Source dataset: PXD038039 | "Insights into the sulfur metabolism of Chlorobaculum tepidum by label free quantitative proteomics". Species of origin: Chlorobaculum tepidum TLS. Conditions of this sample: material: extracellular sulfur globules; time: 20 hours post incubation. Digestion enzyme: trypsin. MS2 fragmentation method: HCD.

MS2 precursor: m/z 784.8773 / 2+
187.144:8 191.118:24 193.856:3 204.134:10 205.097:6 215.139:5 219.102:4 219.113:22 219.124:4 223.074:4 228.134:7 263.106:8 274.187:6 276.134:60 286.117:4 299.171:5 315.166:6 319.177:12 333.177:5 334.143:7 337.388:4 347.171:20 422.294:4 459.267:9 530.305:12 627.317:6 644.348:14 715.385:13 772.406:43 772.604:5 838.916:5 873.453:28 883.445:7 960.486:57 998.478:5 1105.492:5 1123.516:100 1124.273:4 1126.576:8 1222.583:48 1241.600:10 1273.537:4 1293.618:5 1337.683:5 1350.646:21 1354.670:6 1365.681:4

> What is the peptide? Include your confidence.
1) AFGAVM(diox)STGANAGQVR (0.90)

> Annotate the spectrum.
- a2, 191.12
- int(FG), 205.10
- b2, 219.11
- int(QV), 228.13
- int(VM(diox)), 263.11
- y2, 274.19
- b3, 276.13
- a4, 319.18
- int(AVM(diox)), 334.14
- b4, 347.17
- y4, 459.27
- y5, 530.31
- y6-NH3, 627.32
- y6, 644.35
- y7, 715.39
- y8, 772.41
- y9, 873.45
- y10, 960.49
- y11, 1123.52
- y12, 1222.58
- y13, 1293.62
- y14, 1350.65

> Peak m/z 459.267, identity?
It is y4 at m/z 459.267: the last 4 residues (GQVR), charge 1+.

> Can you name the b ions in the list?
b2, b3 and b4.